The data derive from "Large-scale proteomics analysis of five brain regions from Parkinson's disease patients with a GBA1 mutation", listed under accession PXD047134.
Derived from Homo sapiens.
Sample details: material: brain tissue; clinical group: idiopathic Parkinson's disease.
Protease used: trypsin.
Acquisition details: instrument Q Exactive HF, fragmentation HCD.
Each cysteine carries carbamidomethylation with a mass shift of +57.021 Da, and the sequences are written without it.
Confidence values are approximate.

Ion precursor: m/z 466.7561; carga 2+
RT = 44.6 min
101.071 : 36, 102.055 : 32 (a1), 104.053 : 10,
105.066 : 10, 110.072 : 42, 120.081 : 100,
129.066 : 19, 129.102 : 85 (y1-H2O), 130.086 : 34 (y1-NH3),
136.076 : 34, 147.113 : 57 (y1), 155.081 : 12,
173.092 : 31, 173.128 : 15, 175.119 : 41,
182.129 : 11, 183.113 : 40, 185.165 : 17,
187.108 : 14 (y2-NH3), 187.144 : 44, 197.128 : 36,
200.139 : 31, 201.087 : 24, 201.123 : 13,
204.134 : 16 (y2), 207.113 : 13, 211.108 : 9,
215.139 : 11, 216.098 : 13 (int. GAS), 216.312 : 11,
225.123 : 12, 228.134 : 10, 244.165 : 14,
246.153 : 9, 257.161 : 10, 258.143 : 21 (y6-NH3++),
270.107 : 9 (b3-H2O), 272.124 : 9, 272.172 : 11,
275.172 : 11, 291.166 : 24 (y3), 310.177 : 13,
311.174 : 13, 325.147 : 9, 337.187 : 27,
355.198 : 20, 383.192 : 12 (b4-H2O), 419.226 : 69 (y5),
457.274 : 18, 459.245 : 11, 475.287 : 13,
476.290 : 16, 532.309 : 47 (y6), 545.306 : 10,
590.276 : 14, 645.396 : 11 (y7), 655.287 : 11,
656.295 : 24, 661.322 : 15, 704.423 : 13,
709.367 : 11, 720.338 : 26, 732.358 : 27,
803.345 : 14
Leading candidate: EGTLLGASGK [0.99]
Modifications: none; Elemental formula: C39H69N11O15; Monoisotopic mass: 931.4975 Da; Error: +0.2 ppm; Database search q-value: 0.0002; Residues whose order the peaks leave open: E1-T3, G6-A7